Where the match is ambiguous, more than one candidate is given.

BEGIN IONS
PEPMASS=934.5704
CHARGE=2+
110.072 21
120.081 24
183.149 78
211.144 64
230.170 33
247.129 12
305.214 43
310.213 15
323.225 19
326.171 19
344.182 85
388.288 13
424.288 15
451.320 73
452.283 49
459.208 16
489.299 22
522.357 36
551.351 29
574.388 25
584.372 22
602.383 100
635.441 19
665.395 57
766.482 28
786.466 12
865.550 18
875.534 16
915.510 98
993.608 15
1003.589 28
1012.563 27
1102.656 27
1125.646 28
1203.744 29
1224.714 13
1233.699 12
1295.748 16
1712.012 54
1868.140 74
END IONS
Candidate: [TMTpro]-FVNPLQVMLAK[TMTpro]
Probability: 99%
Calculated mass: 1867.1251 Da
Matched intensity: 53%
Bond coverage: 9 of 10
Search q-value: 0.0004
Precursor neutral mass: 1867.126 Da
Fragment annotation: 120.081 immonium F | 183.149 internal-PL-CO | 211.144 internal-PL | 305.214 tag ion | 424.288 a1 | 451.320 y1 | 452.283 b1 | 522.357 y2 | 551.351 b2 | 635.441 y3 | 665.395 b3 | 766.482 y4 | 865.550 y5 | 875.534 b5 | 993.608 y6 | 1003.589 b6 | 1102.656 b7 | 1203.744 y8 | 1233.699 b8 | 1868.140 precursor

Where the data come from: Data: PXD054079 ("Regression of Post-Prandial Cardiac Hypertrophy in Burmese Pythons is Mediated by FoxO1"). Species: Python bivittatus. Recorded for this sample: material: heart ventricle tissue; mixed: pooled feeding timepoints (TMT multiplex). Enzyme used for proteolysis: trypsin. The spectra were recorded on Q Exactive HF-X. Where isotope peaks gave a fragment's charge, it was converted to its singly charged m/z.